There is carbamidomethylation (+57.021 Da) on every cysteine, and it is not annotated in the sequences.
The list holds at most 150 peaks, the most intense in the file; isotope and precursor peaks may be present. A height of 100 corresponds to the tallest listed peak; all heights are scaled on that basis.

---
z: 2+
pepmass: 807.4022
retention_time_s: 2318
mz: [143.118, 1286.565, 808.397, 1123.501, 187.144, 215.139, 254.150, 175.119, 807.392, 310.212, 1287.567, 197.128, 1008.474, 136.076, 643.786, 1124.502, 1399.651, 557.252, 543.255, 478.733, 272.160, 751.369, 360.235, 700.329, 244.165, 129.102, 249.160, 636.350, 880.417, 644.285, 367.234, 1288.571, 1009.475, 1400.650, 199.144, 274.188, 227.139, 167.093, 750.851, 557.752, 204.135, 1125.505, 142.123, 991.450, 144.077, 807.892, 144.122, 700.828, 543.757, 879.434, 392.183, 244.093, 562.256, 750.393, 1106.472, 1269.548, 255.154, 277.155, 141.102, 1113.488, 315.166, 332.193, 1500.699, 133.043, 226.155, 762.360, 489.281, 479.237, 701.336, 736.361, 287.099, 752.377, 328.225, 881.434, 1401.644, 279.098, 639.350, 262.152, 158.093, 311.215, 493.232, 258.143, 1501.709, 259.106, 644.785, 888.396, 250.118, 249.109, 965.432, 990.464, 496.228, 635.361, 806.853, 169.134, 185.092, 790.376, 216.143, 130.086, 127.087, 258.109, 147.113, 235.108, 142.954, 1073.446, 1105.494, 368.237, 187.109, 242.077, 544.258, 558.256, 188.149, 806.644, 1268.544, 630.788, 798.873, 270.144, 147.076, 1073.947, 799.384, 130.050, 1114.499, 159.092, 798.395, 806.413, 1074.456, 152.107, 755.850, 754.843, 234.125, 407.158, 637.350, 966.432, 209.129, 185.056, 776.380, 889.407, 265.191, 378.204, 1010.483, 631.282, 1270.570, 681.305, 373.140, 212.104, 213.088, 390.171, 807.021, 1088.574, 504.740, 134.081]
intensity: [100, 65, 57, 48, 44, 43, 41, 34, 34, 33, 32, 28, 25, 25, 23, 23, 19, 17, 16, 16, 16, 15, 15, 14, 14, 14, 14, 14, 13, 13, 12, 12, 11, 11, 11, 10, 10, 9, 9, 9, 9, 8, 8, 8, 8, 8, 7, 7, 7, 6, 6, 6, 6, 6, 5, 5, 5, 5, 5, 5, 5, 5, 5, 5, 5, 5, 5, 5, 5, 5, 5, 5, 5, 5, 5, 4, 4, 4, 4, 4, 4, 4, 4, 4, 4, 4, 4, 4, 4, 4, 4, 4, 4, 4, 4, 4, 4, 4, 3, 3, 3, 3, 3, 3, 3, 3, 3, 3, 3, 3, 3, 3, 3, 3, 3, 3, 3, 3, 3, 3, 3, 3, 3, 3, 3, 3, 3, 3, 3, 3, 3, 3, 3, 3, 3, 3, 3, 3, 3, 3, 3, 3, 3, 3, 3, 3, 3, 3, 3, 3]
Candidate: ITIYDQEN(deam)FQ(deam)GKR, probability 0.95
Calculated mass: 1612.7733 Da | Mass error: +10.2 ppm | Precursor neutral mass: 1612.790 Da | Order not shown by the fragments: G11-K12
Matched peaks: 136.076 (imm. Y) | 158.093 (y1-NH3) | 175.119 (y1) | 187.144 (a2) | 188.149 (a2 isotope) | 197.128 (b2-H2O) | 215.139 (b2) | 216.143 (b2 isotope) | 244.093 (internal-DQ) | 249.160 (internal-IY-CO) | 258.109 (internal-QE) | 277.155 (internal-IY) | 279.098 (internal-YD) | 310.212 (b3-H2O) | 311.215 (b3-H2O isotope) | 315.166 (internal-Q(deam)GK) | 328.225 (b3) | 360.235 (y3) | 378.204 (internal-TIY) | 392.183 (internal-IYD) | 407.158 (internal-YDQ) | 489.281 (y4) | 493.232 (internal-TIYD) | 496.228 (y8-NH3 2+) | 504.740 (y8 2+) | 562.256 (y9 2+) | 636.350 (y5) | 637.350 (y5 isotope) | 643.786 (y10 2+) | 644.285 (y10 2+ isotope) | 644.785 (y10 2+ 2nd isotope) | 700.329 (y11 2+) | 700.828 (y11 2+ isotope) | 701.336 (y11 2+ 2nd isotope) | 750.851 (y12 2+) | 751.369 (y6) | 752.377 (y6 isotope) | 798.395 (precursor-H2O 2+) | 798.873 (precursor-NH3 2+) | 807.392 (precursor 2+) | 807.892 (precursor 2+ isotope) | 880.417 (y7) | 990.464 (y8-H2O) | 991.450 (y8-NH3) | 1008.474 (y8) | 1009.475 (y8 isotope) | 1010.483 (y8 2nd isotope) | 1105.494 (y9-H2O) | 1106.472 (y9-NH3) | 1123.501 (y9) | 1124.502 (y9 isotope) | 1125.505 (y9 2nd isotope) | 1268.544 (y10-H2O) | 1269.548 (y10-NH3) | 1286.565 (y10) | 1287.567 (y10 isotope) | 1288.571 (y10 2nd isotope) | 1399.651 (y11) | 1400.650 (y11 isotope) | 1401.644 (y11 2nd isotope) | 1500.699 (y12) | 1501.709 (y12 isotope)

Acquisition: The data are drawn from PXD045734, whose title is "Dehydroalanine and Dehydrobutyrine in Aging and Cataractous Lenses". Organism of origin: Homo sapiens. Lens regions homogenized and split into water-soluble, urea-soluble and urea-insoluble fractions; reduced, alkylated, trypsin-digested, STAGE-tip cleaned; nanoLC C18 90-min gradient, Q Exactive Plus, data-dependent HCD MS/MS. Sample details: material: lens fiber cells; extract: urea-insoluble fraction; lens region: outer nucleus. Protein cleavage by trypsin. The method of fragmentation was HCD.